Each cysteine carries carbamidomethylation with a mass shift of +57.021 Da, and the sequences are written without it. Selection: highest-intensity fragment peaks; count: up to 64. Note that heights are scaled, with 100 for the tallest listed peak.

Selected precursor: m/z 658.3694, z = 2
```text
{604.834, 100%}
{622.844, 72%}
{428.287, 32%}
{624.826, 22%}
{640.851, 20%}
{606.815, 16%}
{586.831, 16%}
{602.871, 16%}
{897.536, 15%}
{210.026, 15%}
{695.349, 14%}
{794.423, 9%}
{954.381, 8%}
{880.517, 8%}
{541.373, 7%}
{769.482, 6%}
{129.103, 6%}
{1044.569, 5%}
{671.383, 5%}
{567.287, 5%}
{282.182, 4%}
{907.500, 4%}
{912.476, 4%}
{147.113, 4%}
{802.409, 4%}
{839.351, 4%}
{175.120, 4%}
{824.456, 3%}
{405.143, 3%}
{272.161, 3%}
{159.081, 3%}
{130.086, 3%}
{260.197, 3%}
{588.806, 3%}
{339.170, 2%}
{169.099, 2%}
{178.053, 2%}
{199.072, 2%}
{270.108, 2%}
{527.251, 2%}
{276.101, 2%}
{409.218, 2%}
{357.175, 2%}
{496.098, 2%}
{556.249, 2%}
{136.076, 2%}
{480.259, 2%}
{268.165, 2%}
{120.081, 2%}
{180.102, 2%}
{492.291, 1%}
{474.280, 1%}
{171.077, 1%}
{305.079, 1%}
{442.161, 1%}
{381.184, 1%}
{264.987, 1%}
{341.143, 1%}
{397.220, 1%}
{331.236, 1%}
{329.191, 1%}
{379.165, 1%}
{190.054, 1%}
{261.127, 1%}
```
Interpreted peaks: y1 +K = 147.113; y2 +I = 260.197; y3 +A = 331.236; y4 +P = 428.287; y5 +L = 541.373; y7 +EV = 769.482; y8 +Q = 897.536; y9 +M[Oxidation] = 1044.569; b3 +SAI = 272.161; y1-H2O = 129.103; y1-NH3 = 130.086; y8-NH3 = 880.517; b8-CH4SO = 824.456
Proposed sequence: SAIM[Oxidation]QEVLPAIK, 99%
PTMs: oxidation on M4
Formula: C58H102N14O18S
Theoretical neutral mass: 1314.7217 Da
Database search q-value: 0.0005
Residues the ladder does not order: S1-I3, E6-V7

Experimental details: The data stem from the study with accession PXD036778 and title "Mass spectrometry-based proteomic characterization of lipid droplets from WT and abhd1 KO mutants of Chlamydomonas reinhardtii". Species: Chlamydomonas reinhardtii. Proteins were subjected to digestion with trypsin. Instrument of acquisition: Q Exactive HF.